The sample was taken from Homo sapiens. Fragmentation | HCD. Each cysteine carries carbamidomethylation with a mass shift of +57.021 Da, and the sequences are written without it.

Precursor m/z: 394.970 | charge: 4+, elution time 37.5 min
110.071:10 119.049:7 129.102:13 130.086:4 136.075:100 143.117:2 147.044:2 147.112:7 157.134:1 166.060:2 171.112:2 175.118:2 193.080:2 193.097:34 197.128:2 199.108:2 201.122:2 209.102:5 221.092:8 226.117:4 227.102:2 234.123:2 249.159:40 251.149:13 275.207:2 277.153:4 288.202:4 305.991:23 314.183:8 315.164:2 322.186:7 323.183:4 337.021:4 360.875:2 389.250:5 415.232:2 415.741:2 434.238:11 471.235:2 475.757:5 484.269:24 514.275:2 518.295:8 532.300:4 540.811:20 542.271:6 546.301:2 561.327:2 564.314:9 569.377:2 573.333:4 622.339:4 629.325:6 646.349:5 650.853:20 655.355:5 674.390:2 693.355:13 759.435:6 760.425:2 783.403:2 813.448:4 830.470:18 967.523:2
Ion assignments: y1 = 147.112, y2 = 275.207, y3 = 389.250, y4 = 518.295, y5 = 646.349, y6 = 759.435, y7 = 830.470, y7(2+) = 415.741, y8 = 967.523, y8(2+) = 484.269, y8(3+) = 323.183, y9(2+) = 540.811, y9(3+) = 360.875, y10(2+) = 622.339, y10(3+) = 415.232, y11(2+) = 650.853, y11(3+) = 434.238, b2 = 277.153, y1-H2O = 129.102, y1-NH3 = 130.086, y5-NH3 = 629.325, y5-NH3(2+) = 315.164, y7-NH3 = 813.448, y8-NH3(2+) = 475.757, y9-NH3(2+) = 532.300, a2 = 249.159, int. IG-CO = 143.117, int. IG = 171.112, int. GY-CO = 193.097, int. HA = 209.102, int. GY = 221.092, int. LH = 251.149, int. LHA = 322.186, int. GYLH = 471.235, immonium H = 110.071, immonium Y = 136.075
Candidate sequences:
#1 YIGYLHAIQENKK (90%)
PTMs: none
Formula: C73H113N19O20
Monoisotopic mass: 1575.8409 Da
From protein: Small integral membrane protein 8 (SMIM8, Q96KF7)
Residues: 63-75
Observed mass: 1575.851 Da